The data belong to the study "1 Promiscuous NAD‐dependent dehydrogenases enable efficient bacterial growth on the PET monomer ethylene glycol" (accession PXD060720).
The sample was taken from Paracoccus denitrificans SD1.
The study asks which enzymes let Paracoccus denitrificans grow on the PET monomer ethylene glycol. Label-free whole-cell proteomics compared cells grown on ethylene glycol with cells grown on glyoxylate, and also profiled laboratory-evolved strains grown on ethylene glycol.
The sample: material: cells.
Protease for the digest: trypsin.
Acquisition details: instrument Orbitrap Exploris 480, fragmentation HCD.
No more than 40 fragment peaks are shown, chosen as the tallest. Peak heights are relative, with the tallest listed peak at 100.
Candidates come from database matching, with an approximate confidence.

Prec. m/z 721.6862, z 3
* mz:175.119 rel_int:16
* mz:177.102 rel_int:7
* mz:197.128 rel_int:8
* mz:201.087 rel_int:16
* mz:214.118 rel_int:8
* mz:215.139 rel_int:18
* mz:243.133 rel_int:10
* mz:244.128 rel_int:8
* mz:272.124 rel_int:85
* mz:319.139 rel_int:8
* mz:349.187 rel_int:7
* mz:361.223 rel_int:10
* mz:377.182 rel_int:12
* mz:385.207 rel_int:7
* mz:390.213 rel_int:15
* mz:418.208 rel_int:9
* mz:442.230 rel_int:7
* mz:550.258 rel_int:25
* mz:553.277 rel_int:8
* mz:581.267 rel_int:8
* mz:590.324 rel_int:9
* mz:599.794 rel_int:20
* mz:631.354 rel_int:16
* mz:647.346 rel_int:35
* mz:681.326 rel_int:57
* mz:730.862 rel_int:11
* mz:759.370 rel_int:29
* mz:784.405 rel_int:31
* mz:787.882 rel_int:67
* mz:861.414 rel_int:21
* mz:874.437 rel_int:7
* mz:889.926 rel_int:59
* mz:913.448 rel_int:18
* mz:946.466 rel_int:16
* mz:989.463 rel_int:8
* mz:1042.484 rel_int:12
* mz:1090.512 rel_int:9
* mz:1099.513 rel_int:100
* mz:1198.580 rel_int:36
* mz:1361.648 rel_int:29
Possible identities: {"AAELGFGGVYVGEEHGGTGLSR": "99%"}
Formula: C94H143N27O32
Precursor error: -1.1 ppm
Explained intensity: 87%
Backbone bonds with an ion: 15 of 21
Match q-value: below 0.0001
Protein match: Acyl-CoA dehydrogenase domain protein (Pden_4480, A1BAK0)
Neutral mass: 2162.037 Da
Order not fixed by the main ion series: A1-E3, G17-S21
Marked peaks: 175.119 y1 | 201.087 int. AE | 214.118 int. GGV | 215.139 int. EL-CO | 243.133 int. EL | 244.128 a3 | 272.124 b3 | 319.139 int. GFGG | 377.182 int. GGVY | 385.207 b4 | 442.230 b5 | 550.258 y11++ | 590.324 y6 | 599.794 y12++ | 647.346 y7 | 681.326 y13++ | 730.862 y14++ | 759.370 y15++ | 784.405 y8 | 787.882 y16++ | 861.414 y17++ | 889.926 y18++ | 913.448 y9 | 946.466 y19++ | 1042.484 y10 | 1099.513 y11 | 1198.580 y12 | 1361.648 y13